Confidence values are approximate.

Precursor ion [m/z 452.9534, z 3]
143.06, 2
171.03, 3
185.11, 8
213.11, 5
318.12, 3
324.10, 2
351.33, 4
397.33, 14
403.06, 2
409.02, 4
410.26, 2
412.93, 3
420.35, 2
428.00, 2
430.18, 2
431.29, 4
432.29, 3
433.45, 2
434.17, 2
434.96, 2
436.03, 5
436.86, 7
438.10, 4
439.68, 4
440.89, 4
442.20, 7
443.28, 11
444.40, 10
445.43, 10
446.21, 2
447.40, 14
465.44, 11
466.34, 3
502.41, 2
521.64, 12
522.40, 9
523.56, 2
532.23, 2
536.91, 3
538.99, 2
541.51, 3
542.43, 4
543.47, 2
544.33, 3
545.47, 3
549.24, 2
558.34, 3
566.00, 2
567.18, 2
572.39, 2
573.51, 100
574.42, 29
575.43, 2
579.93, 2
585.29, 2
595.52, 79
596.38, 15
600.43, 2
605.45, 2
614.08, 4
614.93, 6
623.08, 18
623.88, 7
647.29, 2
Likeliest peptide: LAKDLTAASLLIK, 0.95
Mods: none
Molecular formula: C62H113N15O18
Monoisotopic mass: 1355.8388 Da
Precursor error: -0.3 ppm
Matched intensity: 30%
Explained peaks:
  573.51 y5
  465.44 y9²⁺
  185.11 b2
  574.42 y5 13C

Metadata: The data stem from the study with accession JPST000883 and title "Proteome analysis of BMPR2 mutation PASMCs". The analysed material came from Mus musculus. Experimental condition: material: pulmonary artery smooth muscle cells; genotype: BMPR2 mutant, PERK conditional knockout; treatment: hypoxia. The protein sample was treated with trypsin for digestion. Recorded on Orbitrap Fusion ETD. Fragment tolerance: 0.5 m/z.